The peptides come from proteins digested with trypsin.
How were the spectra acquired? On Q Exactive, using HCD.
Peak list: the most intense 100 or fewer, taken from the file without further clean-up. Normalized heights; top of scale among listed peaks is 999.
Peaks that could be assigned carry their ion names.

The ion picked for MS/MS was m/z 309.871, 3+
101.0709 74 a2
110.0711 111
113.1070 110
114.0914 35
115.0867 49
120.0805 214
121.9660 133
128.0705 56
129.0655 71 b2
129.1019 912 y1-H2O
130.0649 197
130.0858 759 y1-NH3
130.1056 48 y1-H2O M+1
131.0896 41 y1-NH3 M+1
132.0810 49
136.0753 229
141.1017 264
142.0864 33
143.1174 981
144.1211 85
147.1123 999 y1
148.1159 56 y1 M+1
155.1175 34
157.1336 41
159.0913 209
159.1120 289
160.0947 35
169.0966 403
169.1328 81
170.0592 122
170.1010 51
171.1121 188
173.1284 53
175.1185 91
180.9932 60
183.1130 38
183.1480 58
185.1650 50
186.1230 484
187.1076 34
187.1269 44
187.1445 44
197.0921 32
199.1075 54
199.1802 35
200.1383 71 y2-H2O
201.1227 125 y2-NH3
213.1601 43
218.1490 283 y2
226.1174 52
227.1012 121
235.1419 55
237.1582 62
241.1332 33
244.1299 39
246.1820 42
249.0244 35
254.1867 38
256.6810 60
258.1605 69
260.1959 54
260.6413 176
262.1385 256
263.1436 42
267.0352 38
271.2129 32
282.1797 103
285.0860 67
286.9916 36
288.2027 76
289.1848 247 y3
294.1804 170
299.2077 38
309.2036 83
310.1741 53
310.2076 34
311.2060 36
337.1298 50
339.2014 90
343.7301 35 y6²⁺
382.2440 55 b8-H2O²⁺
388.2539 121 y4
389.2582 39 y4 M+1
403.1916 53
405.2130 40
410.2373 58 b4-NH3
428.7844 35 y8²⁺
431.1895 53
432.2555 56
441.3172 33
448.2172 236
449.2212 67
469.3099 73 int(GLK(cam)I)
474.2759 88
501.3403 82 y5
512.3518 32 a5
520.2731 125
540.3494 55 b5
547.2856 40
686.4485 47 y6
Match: AGLK(cam)IVAAK (prob. 90%)
Measured neutral mass: 926.591 Da